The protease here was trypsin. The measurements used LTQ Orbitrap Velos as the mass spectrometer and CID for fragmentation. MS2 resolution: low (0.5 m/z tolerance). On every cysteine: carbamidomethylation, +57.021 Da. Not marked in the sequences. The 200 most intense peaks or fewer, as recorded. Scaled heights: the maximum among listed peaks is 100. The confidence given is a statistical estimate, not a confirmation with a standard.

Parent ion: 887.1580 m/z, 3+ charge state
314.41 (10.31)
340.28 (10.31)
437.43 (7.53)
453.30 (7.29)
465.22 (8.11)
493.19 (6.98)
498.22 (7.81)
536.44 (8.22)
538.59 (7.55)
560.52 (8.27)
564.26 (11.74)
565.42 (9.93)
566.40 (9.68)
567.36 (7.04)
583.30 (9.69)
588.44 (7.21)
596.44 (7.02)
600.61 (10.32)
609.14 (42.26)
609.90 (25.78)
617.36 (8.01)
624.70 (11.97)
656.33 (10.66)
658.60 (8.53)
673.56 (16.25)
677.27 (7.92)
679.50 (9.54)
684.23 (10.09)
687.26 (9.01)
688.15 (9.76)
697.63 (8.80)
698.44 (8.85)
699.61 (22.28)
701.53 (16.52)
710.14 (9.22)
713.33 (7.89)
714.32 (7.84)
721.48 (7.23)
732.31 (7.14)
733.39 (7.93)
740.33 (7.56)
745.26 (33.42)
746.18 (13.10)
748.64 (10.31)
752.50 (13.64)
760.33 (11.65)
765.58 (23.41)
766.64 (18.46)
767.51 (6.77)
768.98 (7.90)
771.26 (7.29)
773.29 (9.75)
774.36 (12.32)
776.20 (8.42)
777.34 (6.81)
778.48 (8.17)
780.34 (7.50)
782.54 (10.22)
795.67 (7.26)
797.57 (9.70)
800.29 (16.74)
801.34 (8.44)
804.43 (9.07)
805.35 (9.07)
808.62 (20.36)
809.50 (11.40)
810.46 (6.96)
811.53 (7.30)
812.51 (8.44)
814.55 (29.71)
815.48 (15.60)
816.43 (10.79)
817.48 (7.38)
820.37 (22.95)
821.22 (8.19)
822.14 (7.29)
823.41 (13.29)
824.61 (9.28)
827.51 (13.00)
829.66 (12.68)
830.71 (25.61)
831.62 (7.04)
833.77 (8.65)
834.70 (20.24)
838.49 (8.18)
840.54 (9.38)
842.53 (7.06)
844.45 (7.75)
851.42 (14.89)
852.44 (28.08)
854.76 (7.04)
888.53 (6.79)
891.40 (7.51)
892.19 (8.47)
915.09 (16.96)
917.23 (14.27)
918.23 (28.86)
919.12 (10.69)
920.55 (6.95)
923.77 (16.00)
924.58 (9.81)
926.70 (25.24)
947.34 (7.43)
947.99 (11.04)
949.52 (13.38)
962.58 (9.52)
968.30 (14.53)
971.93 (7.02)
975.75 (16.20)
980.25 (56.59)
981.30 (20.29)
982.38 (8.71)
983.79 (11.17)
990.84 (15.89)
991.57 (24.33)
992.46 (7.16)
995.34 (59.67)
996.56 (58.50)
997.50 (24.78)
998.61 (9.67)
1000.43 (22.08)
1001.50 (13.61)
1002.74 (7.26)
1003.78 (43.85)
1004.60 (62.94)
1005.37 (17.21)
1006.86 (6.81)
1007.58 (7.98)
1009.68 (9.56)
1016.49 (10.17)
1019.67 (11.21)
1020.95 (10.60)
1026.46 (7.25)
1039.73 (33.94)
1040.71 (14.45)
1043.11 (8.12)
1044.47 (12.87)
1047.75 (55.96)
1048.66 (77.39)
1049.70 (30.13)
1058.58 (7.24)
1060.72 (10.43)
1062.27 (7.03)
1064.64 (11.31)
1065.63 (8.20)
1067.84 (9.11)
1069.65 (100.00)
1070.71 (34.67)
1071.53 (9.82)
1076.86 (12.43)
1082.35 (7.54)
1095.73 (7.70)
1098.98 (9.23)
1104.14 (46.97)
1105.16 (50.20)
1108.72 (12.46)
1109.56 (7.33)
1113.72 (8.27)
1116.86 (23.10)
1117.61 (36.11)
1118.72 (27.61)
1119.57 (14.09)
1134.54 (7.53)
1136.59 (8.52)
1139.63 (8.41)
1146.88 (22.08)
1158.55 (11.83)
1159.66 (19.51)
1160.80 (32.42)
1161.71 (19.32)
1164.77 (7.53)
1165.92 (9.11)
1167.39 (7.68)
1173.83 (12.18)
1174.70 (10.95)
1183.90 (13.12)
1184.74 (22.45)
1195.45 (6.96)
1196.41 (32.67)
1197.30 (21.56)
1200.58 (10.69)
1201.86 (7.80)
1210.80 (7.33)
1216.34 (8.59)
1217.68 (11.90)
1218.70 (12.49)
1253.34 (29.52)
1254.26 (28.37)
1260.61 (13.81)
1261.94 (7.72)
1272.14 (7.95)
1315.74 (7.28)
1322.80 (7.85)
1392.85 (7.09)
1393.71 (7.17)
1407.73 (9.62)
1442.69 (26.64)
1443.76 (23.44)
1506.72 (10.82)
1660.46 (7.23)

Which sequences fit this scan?
AEIIHHLADLLTDQR[+10.0083]DEILLANK[+8.0142]
Confidence: firm

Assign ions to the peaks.
340.28 is y3; 453.30 is y4; 564.26 is b5; 679.50 is y6; 745.26 is y19+++; 808.62 is y7; 809.50 is y7 isotope; 814.55 is b7; 815.48 is b7 isotope; 830.71 is y14++; 923.77 is y16++ or y8; 926.70 is b16++; 980.25 is y17++; 1000.43 is b9; 1001.50 is b9 isotope; 1047.75 is b18++; 1048.66 is y18++; 1104.14 is b19++; 1113.72 is b10; 1160.80 is b20++; 1173.83 is y20++; 1196.41 is b21++; 1217.68 is y10; 1253.34 is b22++; 1442.69 is b13; 1443.76 is b13 isotope

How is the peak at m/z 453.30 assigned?
m/z 453.30, ion y4, the last 4 residues (LANK), charge 1+.